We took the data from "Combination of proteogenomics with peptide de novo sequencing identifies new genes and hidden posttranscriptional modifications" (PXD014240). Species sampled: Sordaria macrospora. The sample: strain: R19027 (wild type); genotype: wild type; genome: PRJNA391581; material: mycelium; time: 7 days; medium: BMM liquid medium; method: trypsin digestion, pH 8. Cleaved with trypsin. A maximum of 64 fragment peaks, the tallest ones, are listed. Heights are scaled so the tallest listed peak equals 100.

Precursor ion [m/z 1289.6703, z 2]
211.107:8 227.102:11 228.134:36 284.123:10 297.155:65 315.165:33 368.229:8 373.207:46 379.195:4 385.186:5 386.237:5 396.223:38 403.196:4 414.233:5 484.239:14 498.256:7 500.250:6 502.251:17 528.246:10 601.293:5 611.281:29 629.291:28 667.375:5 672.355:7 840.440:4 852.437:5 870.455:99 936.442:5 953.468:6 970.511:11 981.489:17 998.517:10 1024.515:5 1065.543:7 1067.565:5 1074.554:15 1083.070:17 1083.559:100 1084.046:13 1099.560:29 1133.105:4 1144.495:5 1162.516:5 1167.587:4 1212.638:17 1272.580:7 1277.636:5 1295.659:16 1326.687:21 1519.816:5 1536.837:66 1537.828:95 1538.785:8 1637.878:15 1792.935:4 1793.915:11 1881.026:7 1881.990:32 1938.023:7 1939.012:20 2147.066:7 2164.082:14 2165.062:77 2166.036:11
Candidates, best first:
1) VQSVPEGPFTPLNLTQPTGIEPEK	very high, 99%
Mass error: -2.6 ppm
Share of listed intensity explained: 66%
Species: Sordaria macrospora
Precursor neutral mass: 2577.326 Da
Stretches of unproven order: V1-Q2, P5-E6, P8-F9, P11-L12, P17-T18, G19-I20, P22-K24
Fragment matches: y3 at 373.207; y4 at 502.251; y6 at 672.355; y8 at 870.455; y9 at 998.517; y10 at 1099.560; y11 at 1212.638; y12 at 1326.687; y14 at 1536.837; y15 at 1637.878; y17 at 1881.990; y18 at 1939.012; b2 at 228.134; b3 at 315.165; b4 at 414.233; y4-H2O at 484.239; y8-H2O at 852.437; y9-NH3 at 981.489; y20-NH3++ at 1074.554; y22-NH3++ at 1167.587; b2-NH3 at 211.107; b3-H2O at 297.155; b4-H2O at 396.223; b10-H2O at 1024.515; a4 at 386.237; int(PE) at 227.102; int(PEG) at 284.123; int(GPFT) at 403.196; int(PTGIE) at 498.256; int(PEGPF) at 528.246; int(PEGPFT) at 629.291; int(PLNLTQ) at 667.375; y14 M+1 at 1537.828